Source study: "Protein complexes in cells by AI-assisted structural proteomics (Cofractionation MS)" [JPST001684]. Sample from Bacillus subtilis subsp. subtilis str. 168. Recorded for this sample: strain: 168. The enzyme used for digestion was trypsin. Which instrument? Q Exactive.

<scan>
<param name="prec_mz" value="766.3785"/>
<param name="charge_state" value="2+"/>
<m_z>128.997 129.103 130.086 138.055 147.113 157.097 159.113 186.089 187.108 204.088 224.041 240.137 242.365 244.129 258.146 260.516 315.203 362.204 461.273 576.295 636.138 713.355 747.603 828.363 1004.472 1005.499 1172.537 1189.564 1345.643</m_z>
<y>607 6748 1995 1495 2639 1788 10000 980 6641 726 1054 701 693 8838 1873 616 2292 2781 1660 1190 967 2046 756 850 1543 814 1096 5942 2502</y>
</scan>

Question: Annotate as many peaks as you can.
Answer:
147.113  y1 +K
362.204  y3 +SQ
461.273  y4 +V
576.295  y5 +D
713.355  y6 +H
1004.472  y8 +YQ
1189.564  y10 +GQ
1345.643  y12 +GV
187.108  b2 +SV
244.129  b3 +G
129.103  y1-H2O
130.086  y1-NH3
258.146  y2-NH3
1172.537  y10-NH3
159.113  a2
157.097  internal VG
186.089  internal GQ

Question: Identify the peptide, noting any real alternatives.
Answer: SVGVGQYQHDVSQK
Reliability: very strong, 99%

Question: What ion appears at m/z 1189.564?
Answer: The peak at m/z 1189.564 comes from y10, that is, the last 10 residues (GQYQHDVSQK), charge 1+.

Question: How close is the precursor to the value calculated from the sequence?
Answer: By calculation the m/z is 766.3786, which means an error of -0.1 ppm.

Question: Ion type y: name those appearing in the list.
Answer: y1, y3, y4, y5, y6, y8, y10 and y12.

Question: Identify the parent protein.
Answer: Uncharacterized protein YdcI (ydcI, O31489), residues 459 to 472.